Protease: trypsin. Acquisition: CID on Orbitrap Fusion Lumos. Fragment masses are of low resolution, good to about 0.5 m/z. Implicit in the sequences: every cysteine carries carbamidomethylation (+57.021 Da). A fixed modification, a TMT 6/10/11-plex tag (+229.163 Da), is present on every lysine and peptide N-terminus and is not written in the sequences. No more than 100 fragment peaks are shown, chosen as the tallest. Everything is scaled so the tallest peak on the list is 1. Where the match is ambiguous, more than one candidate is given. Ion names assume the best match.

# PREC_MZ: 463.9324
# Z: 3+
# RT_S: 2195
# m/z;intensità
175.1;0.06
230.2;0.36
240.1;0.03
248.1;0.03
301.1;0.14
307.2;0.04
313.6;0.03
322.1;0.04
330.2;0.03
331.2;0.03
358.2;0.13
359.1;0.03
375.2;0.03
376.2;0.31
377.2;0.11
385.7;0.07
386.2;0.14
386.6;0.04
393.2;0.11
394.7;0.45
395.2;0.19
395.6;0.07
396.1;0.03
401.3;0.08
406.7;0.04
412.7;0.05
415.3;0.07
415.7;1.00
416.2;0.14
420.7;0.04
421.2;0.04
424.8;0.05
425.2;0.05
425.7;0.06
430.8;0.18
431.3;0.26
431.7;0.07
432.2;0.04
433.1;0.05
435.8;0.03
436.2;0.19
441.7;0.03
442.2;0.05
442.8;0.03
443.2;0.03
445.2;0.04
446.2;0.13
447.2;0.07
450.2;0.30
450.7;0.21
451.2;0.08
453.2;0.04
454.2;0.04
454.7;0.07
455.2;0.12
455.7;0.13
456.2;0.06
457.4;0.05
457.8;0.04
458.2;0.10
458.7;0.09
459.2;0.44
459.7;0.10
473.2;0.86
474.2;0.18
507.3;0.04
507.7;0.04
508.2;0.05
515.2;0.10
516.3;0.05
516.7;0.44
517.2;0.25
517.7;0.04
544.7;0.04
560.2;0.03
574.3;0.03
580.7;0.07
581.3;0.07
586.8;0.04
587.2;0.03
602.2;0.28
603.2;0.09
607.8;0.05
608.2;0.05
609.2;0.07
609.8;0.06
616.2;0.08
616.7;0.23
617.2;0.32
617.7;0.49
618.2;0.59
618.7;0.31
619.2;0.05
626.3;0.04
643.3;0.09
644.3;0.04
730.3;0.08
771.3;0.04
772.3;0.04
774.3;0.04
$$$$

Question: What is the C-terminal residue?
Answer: Lysine, symbol K.

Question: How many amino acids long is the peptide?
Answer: 7 residues in total.

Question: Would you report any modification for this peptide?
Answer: No reportable modification.

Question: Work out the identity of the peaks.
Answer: 376.2 y1 +K | 394.7 y4++ +QQR | 459.2 y5++ +E | 516.7 y6++ +D | 358.2 b1 +Q | 473.2 b2 +D | 602.2 b3 +E | 730.3 b4 +Q | 515.2 y2-NH3 | 643.3 y3-NH3 | 455.2 b2-H2O | 458.2 precursor-H2O+++ | 359.1 b1 13C | 377.2 y1 13C | 474.2 b2 13C | 603.2 b3 13C | 644.3 y3-NH3 13C

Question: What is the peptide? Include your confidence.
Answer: QDEQQRK (95%)